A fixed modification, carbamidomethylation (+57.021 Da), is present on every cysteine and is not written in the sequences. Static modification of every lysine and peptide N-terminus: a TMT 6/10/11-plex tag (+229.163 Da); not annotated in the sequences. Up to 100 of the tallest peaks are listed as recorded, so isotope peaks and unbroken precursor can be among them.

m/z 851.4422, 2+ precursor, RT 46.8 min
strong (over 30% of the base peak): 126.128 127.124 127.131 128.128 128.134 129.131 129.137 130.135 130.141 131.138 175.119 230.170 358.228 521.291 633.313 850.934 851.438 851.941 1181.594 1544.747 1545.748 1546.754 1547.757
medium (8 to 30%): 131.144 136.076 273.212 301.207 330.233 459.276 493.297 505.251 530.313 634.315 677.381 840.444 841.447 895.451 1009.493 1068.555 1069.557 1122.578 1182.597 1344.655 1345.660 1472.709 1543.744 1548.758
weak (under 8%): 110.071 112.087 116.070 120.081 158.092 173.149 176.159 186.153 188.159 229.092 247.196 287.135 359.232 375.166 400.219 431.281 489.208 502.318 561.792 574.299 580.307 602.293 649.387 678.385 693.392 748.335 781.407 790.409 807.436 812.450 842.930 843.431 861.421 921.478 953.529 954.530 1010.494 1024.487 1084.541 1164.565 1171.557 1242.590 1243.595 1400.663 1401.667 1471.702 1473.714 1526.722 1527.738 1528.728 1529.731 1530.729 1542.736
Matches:
  QYPYNNLYLER (99%)
Mods: only the fixed ones; Monoisotopic mass: 1700.8725 Da; Mass error: -1.6 ppm; Backbone bonds with an ion: 8 of 10; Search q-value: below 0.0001; Observed mass: 1700.870 Da; Order taken from the database: Y8-E10
Fragment ions: 112.087 R-NH3 immonium | 126.128 reporter ion | 127.124 reporter ion | 127.131 reporter ion | 128.128 reporter ion | 128.134 reporter ion | 129.131 reporter ion | 129.137 reporter ion | 130.135 reporter ion | 130.141 reporter ion | 131.138 reporter ion | 131.144 reporter ion | 136.076 Y immonium | 158.092 y1-NH3 | 175.119 y1 | 229.092 internal NN | 230.170 cleaved tag | 287.135 y2-NH3 | 330.233 a1 | 358.228 b1 | 359.232 b1 iso1 | 375.166 internal PYN | 400.219 y3-NH3 | 489.208 internal PYNN | 493.297 a2 | 521.291 b2 | 580.307 y4 | 602.293 internal PYNNL | 693.392 y5 | 781.407 b4 | 790.409 y6-NH3 | 807.436 y6 | 842.930 parent-NH3^2 | 843.431 parent-NH3^2 iso1 | 851.438 parent^2 | 851.941 parent^2 iso1 | 895.451 b5 | 921.478 y7 | 1009.493 b6 | 1010.494 b6 iso1 | 1084.541 y8 | 1122.578 b7 | 1164.565 y9-NH3 | 1181.594 y9 | 1182.597 y9 iso1 | 1344.655 y10 | 1345.660 y10 iso1

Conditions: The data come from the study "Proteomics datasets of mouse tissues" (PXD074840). Material from Mus musculus was analysed. Experimental condition: strain: C57BL/6N; sex: male and female mixed in TMT set. Digest: trypsin. The fragmentation method was HCD, and the measurements were made on Orbitrap Exploris 240.